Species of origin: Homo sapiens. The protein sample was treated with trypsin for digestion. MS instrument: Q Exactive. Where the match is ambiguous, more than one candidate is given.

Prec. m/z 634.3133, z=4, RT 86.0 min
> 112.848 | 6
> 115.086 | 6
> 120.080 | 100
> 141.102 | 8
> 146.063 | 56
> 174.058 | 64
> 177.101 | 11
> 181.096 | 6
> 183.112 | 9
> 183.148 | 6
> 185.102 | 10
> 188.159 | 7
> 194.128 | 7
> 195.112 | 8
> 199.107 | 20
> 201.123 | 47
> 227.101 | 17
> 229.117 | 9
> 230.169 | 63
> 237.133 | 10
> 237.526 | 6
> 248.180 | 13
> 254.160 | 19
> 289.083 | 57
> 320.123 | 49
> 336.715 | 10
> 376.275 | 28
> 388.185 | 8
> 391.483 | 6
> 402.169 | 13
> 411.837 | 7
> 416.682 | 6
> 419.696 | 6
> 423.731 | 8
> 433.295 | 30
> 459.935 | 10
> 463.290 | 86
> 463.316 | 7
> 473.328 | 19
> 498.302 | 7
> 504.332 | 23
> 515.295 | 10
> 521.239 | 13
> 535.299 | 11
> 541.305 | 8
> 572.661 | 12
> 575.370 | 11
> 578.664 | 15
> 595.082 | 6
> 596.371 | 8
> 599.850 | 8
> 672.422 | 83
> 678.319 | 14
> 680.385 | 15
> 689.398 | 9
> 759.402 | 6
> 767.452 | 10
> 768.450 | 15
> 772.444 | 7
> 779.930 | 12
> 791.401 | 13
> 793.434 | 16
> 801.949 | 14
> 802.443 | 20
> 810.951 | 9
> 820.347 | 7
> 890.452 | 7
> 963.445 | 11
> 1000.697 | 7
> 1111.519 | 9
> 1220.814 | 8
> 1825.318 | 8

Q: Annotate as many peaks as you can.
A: {"376.275": "y1", "433.295": "y2", "504.332": "y3", "575.370": "y4", "672.422": "y5", "336.715": "y5(2+)", "463.290": "y7(2+)", "174.058": "b1", "289.083": "b2", "402.169": "b3", "801.949": "y13-H3PO4(2+)", "146.063": "a1", "199.107": "internal PE-CO", "201.123": "internal DL-CO", "227.101": "internal PE", "229.117": "internal DL", "254.160": "internal PR", "320.123": "internal FGD", "120.080": "imm(F)", "230.169": "whole tag"}

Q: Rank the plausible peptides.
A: (ac)-MDLFGDLPEPERS(ph)PRPAAGK(tmt)
Confidence: confident
Other possibilities: n/a

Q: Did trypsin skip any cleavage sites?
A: 1, located after R12.

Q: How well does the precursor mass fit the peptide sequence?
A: By calculation the m/z is 634.3133, which means an error of +0.1 ppm.

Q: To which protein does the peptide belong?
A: Integrin-linked kinase-associated serine/threonine phosphatase 2C (ILKAP, Q9H0C8), residues 1 to 20.